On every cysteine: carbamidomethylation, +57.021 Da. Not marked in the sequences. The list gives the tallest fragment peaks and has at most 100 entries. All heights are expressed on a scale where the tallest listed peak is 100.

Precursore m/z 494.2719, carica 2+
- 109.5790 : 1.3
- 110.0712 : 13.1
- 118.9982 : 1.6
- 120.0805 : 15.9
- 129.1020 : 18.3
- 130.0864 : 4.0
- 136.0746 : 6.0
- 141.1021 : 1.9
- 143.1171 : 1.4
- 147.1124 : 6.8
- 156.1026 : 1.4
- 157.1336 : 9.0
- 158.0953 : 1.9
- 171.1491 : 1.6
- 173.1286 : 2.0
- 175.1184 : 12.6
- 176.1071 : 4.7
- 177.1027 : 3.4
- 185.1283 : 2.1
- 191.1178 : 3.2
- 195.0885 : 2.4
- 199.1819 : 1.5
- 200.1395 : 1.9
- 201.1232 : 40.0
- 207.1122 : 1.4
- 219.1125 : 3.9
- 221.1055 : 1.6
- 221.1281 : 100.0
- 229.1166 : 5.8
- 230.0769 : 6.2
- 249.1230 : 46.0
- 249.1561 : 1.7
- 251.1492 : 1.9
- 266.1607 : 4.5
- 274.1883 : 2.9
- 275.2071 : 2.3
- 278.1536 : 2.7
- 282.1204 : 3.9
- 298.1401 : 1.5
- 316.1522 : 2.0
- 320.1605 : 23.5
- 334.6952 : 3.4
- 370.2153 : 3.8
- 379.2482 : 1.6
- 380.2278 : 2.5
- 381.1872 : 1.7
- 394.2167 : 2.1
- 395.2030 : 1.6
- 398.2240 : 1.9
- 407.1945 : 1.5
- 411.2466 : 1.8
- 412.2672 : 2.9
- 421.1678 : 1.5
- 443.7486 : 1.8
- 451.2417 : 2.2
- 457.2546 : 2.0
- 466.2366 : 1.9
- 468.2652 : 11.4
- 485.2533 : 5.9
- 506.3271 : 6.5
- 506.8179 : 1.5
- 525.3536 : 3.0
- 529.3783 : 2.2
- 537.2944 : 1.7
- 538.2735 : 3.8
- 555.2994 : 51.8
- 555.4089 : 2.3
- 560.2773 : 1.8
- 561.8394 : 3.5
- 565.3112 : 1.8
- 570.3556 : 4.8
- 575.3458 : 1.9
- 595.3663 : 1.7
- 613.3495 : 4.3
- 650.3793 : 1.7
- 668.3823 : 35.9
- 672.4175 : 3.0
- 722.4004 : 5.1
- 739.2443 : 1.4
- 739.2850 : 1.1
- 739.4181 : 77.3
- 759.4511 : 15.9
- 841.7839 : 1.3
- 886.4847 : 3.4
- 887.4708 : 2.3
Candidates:
- TFAISGHVR | very high, 99%
Modifications: none
Formula: C44H70N14O12
Matched intensity: 75%
Specificity: one end was not made by the enzyme
Matched peaks: 110.0712: immonium H | 120.0805: immonium F | 157.1336: internal-AI-CO | 173.1286: internal-IS-CO | 175.1184: y1 | 185.1283: internal-AI | 191.1178: internal-FA-CO | 195.0885: internal-GH | 201.1232: internal-IS | 219.1125: internal-FA | 221.1281: a2 | 249.1230: b2 | 274.1883: y2 | 278.1536: y5++ | 282.1204: internal-SGH | 320.1605: b3 | 334.6952: y6++ | 370.2153: y7++ | 381.1872: internal-SGHV | 394.2167: y3-NH3 | 395.2030: internal-ISGH | 411.2466: y3 | 443.7486: y8++ | 451.2417: y4-NH3 | 468.2652: y4 | 537.2944: y5-H2O | 538.2735: y5-NH3 | 555.2994: y5 | 650.3793: y6-H2O | 668.3823: y6 | 722.4004: y7-NH3 | 739.4181: y7 | 886.4847: y8

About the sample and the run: Proteolysis: trypsin. MS/MS fragmentation: HCD.